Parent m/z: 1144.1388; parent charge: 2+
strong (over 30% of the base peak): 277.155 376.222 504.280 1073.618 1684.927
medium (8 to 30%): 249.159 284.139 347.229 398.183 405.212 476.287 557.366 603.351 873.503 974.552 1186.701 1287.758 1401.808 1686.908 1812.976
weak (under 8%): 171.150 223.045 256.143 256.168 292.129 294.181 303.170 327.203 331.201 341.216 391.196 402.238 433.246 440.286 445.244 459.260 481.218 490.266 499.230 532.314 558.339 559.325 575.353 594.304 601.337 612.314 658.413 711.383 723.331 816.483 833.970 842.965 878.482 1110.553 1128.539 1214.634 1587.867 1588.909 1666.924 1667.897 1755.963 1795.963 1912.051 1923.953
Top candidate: YLVVGAPWNTIVTGGTTPITVK
Est. probability: 99%
Lower-ranked matches: none found
Calculated monoisotopic mass: 2286.2624 Da; Mass error: +0.3 ppm; Matched intensity: 79%; Bonds covered: 16 of 21; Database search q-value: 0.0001; From protein: DUF3108 domain-containing protein (NVIE_027780, A0A060HPJ0); Location: 148-169; Protein's organism: Nitrososphaera viennensis
Fragment matches: a2+ = 249.159, int. PW-CO = 256.143, int. VVG = 256.168, b2+ = 277.155, int. PW = 284.139, int. VVGA = 327.203, y3+ = 347.229, b3+ = 376.222, int. PWN = 398.183, int. PWNT = 499.230, b5+ = 532.314, y5+ = 557.366, a6+ = 575.353, b6+ = 603.351, int. PWNTI = 612.314, y6+ = 658.413, int. PWNTIV = 711.383, y8+ = 816.483, y16++ = 842.965, y9+ = 873.503, y17++ = 878.482, y10+ = 974.552, y11+ = 1073.618, y12+ = 1186.701, y13+ = 1287.758, y14+ = 1401.808, y15+ = 1587.867, y16-H2O+ = 1666.924, y16-NH3+ = 1667.897, y16+ = 1684.927, y17+ = 1755.963, y18-NH3+ = 1795.963, y18+ = 1812.976, y19+ = 1912.051

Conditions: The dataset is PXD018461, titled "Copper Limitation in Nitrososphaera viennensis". The sample was sourced from Nitrososphaera viennensis EN76. enzyme=trypsin. Mass spectrometer used: Q Exactive Plus. Charge deconvolution was applied to those fragments whose charge was readable.